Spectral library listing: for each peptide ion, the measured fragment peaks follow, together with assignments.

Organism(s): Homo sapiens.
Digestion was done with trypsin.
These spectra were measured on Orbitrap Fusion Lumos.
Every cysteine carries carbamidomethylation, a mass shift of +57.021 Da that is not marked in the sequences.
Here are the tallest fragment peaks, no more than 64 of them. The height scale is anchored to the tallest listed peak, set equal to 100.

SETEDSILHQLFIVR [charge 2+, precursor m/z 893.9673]
MZ 169.134 INT 35
MZ 175.119 INT 33 y1+
MZ 185.092 INT 15
MZ 189.086 INT 45 a2+
MZ 197.128 INT 36
MZ 213.087 INT 18
MZ 215.141 INT 17
MZ 307.357 INT 23
MZ 351.202 INT 27
MZ 379.200 INT 25
MZ 387.270 INT 18 y3+
MZ 405.155 INT 22
MZ 494.225 INT 22
MZ 534.343 INT 29 y4+
MZ 561.387 INT 18
MZ 613.366 INT 22 y10++
MZ 647.424 INT 25 y5+
MZ 775.486 INT 53 y6+
MZ 786.449 INT 24
MZ 912.541 INT 100 y7+
MZ 998.592 INT 42
MZ 1025.621 INT 70 y8+
MZ 1029.520 INT 32
MZ 1064.543 INT 69
MZ 1065.534 INT 31
MZ 1157.569 INT 33
MZ 1158.590 INT 28
MZ 1399.666 INT 21
MZ 1516.821 INT 26
P(correct): 98%

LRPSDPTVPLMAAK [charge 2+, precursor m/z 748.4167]
MZ 129.102 INT 33 y1-H2O+
MZ 130.086 INT 19 y1-NH3+
MZ 136.075 INT 13
MZ 147.112 INT 44 y1+
MZ 159.091 INT 33
MZ 175.118 INT 12
MZ 183.149 INT 12 int. PL-CO
MZ 200.139 INT 18 y2-H2O+
MZ 201.123 INT 11 y2-NH3+
MZ 211.107 INT 15
MZ 211.145 INT 16 int. PL
MZ 218.150 INT 32 y2+
MZ 253.166 INT 31 b2-NH3+
MZ 268.129 INT 12
MZ 270.192 INT 14 b2+
MZ 286.141 INT 21
MZ 289.187 INT 21 y3+
MZ 300.119 INT 11 int. PSD
MZ 316.169 INT 15 int. LMA
MZ 333.193 INT 83
MZ 342.185 INT 15 int. PLM
MZ 353.220 INT 10
MZ 371.228 INT 11
MZ 387.223 INT 15
MZ 398.168 INT 14
MZ 404.231 INT 14
MZ 413.222 INT 11 int. PLMA
MZ 414.219 INT 13
MZ 416.177 INT 25
MZ 420.230 INT 24 y4+
MZ 424.736 INT 14 b8-H2O++
MZ 450.248 INT 11
MZ 482.267 INT 20 b9++
MZ 506.271 INT 12
MZ 521.279 INT 11
MZ 550.286 INT 40
MZ 563.289 INT 10
MZ 569.306 INT 100 b5+
MZ 577.299 INT 10
MZ 578.301 INT 23
MZ 602.279 INT 15
MZ 630.366 INT 40 y6+
MZ 657.321 INT 16
MZ 713.373 INT 10
MZ 767.398 INT 10 b7+
MZ 822.444 INT 12
MZ 838.479 INT 27 a8+
MZ 866.477 INT 73 b8+
MZ 927.537 INT 30 y9+
MZ 928.524 INT 13
MZ 995.482 INT 14
MZ 1002.518 INT 14
MZ 1048.620 INT 11 a10+
MZ 1076.613 INT 35 b10+
MZ 1099.569 INT 90
MZ 1207.652 INT 17 b11+
MZ 1227.663 INT 12
MZ 1250.704 INT 14
MZ 1269.555 INT 10
MZ 1270.553 INT 10
MZ 1278.693 INT 20 b12+
MZ 1321.731 INT 14 a13+
MZ 1322.755 INT 11
MZ 1349.733 INT 18 b13+
P(correct): 99%

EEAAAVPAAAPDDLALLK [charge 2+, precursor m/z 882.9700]
MZ 169.096 INT 3 int. PA
MZ 199.106 INT 2
MZ 199.179 INT 2
MZ 201.087 INT 3 int. EA
MZ 201.123 INT 3 int. DL-CO
MZ 214.118 INT 5 int. AAA
MZ 215.138 INT 3
MZ 227.101 INT 3
MZ 229.117 INT 2 int. DL
MZ 240.133 INT 3 int. PAA
MZ 259.092 INT 6 b2+
MZ 272.123 INT 5 int. EAA
MZ 284.123 INT 3 int. APD
MZ 285.192 INT 2
MZ 300.155 INT 2 int. DLA
MZ 311.171 INT 3 int. PAAA
MZ 312.118 INT 10 b3-H2O+
MZ 325.150 INT 5
MZ 330.129 INT 12 b3+
MZ 343.161 INT 7 int. EAAA
MZ 355.160 INT 3 int. AAPD
MZ 356.146 INT 3
MZ 358.160 INT 2
MZ 383.156 INT 14 b4-H2O+
MZ 401.166 INT 10 b4+
MZ 427.181 INT 4
MZ 442.229 INT 5
MZ 444.208 INT 6 a5+
MZ 444.318 INT 2 y4+
MZ 454.193 INT 8 b5-H2O+
MZ 455.212 INT 6
MZ 472.203 INT 20 b5+
MZ 492.281 INT 2
MZ 500.234 INT 5
MZ 512.234 INT 4 int. PDDLA
MZ 526.250 INT 5
MZ 543.273 INT 3 a6+
MZ 557.402 INT 6 y5+
MZ 571.272 INT 6 b6+
MZ 620.265 INT 2
MZ 625.319 INT 6 int. PDDLAL
MZ 638.276 INT 3
MZ 672.429 INT 4 y6+
MZ 725.803 INT 3
MZ 733.345 INT 2
MZ 738.401 INT 3
MZ 751.360 INT 4
MZ 804.376 INT 3
MZ 822.400 INT 7
MZ 823.393 INT 3
MZ 935.482 INT 10
MZ 955.546 INT 7 y9+
MZ 966.412 INT 2
MZ 1026.585 INT 6 y10+
MZ 1048.566 INT 5
MZ 1095.448 INT 2
MZ 1097.618 INT 4 y11+
MZ 1176.655 INT 2 y12-H2O+
MZ 1193.596 INT 4
MZ 1194.670 INT 100 y12+
MZ 1224.497 INT 4
MZ 1293.737 INT 6 y13+
MZ 1364.777 INT 3 y14+
MZ 1450.593 INT 8
P(correct): 99%

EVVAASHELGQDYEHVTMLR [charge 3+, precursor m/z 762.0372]
MZ 171.113 INT 7 int. VA
MZ 175.119 INT 23 y1+
MZ 183.113 INT 25
MZ 201.123 INT 100 a2+
MZ 209.139 INT 6
MZ 211.108 INT 18 b2-H2O+
MZ 225.098 INT 16 int. SH
MZ 229.118 INT 61 b2+
MZ 267.109 INT 16 int. HE
MZ 282.181 INT 9
MZ 288.203 INT 8 y2+
MZ 296.136 INT 7 int. ASH
MZ 310.176 INT 27 b3-H2O+
MZ 328.187 INT 22 b3+
MZ 354.142 INT 17 int. SHE
MZ 359.204 INT 6
MZ 378.714 INT 27 y6++
MZ 381.213 INT 11 b4-H2O+
MZ 399.226 INT 10 b4+
MZ 419.245 INT 10 y3+
MZ 425.180 INT 13 int. ASHE
MZ 467.228 INT 8 int. SHEL
MZ 496.217 INT 17
MZ 520.293 INT 66 y4+
MZ 524.768 INT 12 y8++
MZ 576.612 INT 8
MZ 595.286 INT 14
MZ 605.622 INT 6
MZ 605.958 INT 8
MZ 609.302 INT 8
MZ 619.362 INT 49 y5+
MZ 652.983 INT 10 y17+++
MZ 674.822 INT 12 y11++
MZ 686.005 INT 14 y18+++
MZ 731.365 INT 13 y12++
MZ 756.040 INT 15 precursor-H2O+++
MZ 756.416 INT 60 y6+
MZ 756.707 INT 13
MZ 786.880 INT 10 y13-H2O++
MZ 795.885 INT 10 y13++
MZ 805.391 INT 7 b8-H2O+
MZ 823.396 INT 10 b8+
MZ 824.388 INT 6
MZ 864.415 INT 30 y14++
MZ 885.464 INT 28 y7+
MZ 899.430 INT 7
MZ 907.934 INT 26 y15++
MZ 909.417 INT 12
MZ 943.452 INT 21 y16++
MZ 970.459 INT 8 y17-NH3++
MZ 978.972 INT 30 y17++
MZ 1008.477 INT 8
MZ 1019.995 INT 7 y18-NH3++
MZ 1028.503 INT 23 y18++
MZ 1048.529 INT 30 y8+
MZ 1163.557 INT 27 y9+
MZ 1218.580 INT 7 b12-H2O+
MZ 1236.591 INT 11 b12+
MZ 1291.617 INT 12 y10+
MZ 1348.637 INT 50 y11+
MZ 1461.723 INT 39 y12+
MZ 1510.693 INT 7 b14-H2O+
MZ 1528.699 INT 12 b14+
MZ 1590.766 INT 21 y13+
P(correct): 99%

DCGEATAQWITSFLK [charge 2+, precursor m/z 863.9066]
MZ 147.113 INT 30 y1+
MZ 159.076 INT 41
MZ 159.090 INT 11 immonium W
MZ 169.133 INT 29
MZ 185.055 INT 35
MZ 185.093 INT 15
MZ 218.059 INT 14 int. CG
MZ 230.113 INT 53
MZ 238.118 INT 15
MZ 242.077 INT 77
MZ 248.070 INT 23 a2+
MZ 249.123 INT 15
MZ 258.106 INT 13 int. GEA
MZ 259.038 INT 16
MZ 260.197 INT 27 y2+
MZ 261.156 INT 13
MZ 276.065 INT 97 b2+
MZ 284.086 INT 11
MZ 301.151 INT 19 int. TAQ
MZ 327.202 INT 28
MZ 333.086 INT 57 b3+
MZ 341.145 INT 12
MZ 347.102 INT 38 int. CGE
MZ 355.198 INT 19
MZ 359.153 INT 12 int. GEAT
MZ 407.266 INT 23 y3+
MZ 418.142 INT 13
MZ 434.132 INT 13 a4+
MZ 462.129 INT 37 b4+
MZ 494.295 INT 50 y4+
MZ 523.237 INT 22
MZ 526.272 INT 11
MZ 533.162 INT 15 b5+
MZ 536.294 INT 13
MZ 595.345 INT 100 y5+
MZ 600.314 INT 13
MZ 616.204 INT 16 b6-H2O+
MZ 626.570 INT 11
MZ 687.238 INT 13 b7-H2O+
MZ 699.413 INT 56
MZ 708.431 INT 53 y6+
MZ 709.412 INT 13
MZ 812.496 INT 28
MZ 893.486 INT 17
MZ 894.506 INT 94 y7+
MZ 912.470 INT 13
MZ 927.523 INT 15
MZ 988.516 INT 14
MZ 1004.543 INT 16 y8-H2O+
MZ 1005.542 INT 27 y8-NH3+
MZ 1022.561 INT 48 y8+
MZ 1028.571 INT 32
MZ 1093.598 INT 93 y9+
MZ 1108.590 INT 59
MZ 1130.545 INT 14
MZ 1175.638 INT 53
MZ 1194.649 INT 89 y10+
MZ 1265.692 INT 89 y11+
MZ 1385.692 INT 25
MZ 1416.744 INT 13
MZ 1433.753 INT 14 y13-H2O+
MZ 1434.774 INT 14
MZ 1451.748 INT 46 y13+
MZ 1530.840 INT 21
P(correct): 99%